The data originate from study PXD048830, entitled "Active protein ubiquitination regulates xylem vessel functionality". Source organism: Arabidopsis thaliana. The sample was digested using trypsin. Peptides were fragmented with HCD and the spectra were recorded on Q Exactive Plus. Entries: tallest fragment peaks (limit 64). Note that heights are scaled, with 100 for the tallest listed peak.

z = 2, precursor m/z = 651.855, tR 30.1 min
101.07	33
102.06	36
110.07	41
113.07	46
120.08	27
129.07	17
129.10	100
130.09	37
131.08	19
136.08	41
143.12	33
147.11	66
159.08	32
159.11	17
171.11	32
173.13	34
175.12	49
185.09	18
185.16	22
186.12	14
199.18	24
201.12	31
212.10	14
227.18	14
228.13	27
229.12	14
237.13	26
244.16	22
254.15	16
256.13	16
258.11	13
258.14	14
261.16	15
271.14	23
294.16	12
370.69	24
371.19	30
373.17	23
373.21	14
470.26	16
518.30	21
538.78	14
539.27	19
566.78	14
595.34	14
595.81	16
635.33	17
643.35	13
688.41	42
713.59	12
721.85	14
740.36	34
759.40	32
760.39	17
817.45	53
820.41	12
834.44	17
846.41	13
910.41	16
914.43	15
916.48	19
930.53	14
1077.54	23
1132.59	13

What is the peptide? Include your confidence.
VASDIEGITK[GG]R, 99%

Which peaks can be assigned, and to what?
immonium E at 102.06, a(2) at 143.12, b(2) at 171.11, y(1) at 175.12, b(3) at 258.14, b(4) at 373.17, y(3) at 518.30, precursor-NH3++ at 643.35, y(5) at 688.41, y(6) at 817.45, y(7) at 930.53, y(9) at 1132.59